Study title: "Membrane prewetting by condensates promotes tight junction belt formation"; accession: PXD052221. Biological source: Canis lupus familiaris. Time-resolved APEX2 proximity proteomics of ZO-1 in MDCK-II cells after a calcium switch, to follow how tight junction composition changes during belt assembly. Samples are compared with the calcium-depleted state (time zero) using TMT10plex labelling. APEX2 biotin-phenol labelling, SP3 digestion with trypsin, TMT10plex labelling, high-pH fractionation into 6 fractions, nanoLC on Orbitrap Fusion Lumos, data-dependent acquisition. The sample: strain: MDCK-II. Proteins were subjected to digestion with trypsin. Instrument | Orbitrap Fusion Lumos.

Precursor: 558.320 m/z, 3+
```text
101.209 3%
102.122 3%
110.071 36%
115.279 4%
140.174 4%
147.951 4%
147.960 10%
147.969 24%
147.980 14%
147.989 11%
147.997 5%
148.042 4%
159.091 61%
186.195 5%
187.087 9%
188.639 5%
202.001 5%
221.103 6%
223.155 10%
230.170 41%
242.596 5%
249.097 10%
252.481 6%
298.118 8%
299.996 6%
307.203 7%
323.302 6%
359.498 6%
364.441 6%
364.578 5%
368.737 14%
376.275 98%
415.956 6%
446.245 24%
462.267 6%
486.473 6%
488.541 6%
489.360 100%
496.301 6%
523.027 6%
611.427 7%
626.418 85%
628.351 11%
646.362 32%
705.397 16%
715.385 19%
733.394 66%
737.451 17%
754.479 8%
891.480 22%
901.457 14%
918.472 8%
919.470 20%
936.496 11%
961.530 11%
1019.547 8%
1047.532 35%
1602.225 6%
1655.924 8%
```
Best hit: [+229.1629]-SELSSWQHLK[+229.1629]
Assignment confidence: 0.99
Other candidates: none found
Mods: a TMT 6/10/11-plex tag on the N-terminus and a TMT 6/10/11-plex tag on K10 | Calculated mass: 1671.9350 Da | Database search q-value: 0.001 | Order not fixed by the main ion series: S1-E2, L3-S4
Interpreted peaks: 376.275 is y1+, 188.639 is y1++, 489.360 is y2+, 626.418 is y3+, 754.479 is y4+, 446.245 is b2+, 646.362 is b4+, 733.394 is b5+, 919.470 is b6+, 1047.532 is b7+, 737.451 is y4-NH3+, 462.267 is y5-NH3++, 628.351 is b4-H2O+, 715.385 is b5-H2O+, 901.457 is b6-H2O+, 705.397 is a5+, 891.480 is a6+, 110.071 is Imm-H, 159.091 is Imm-W, 230.170 is tag ion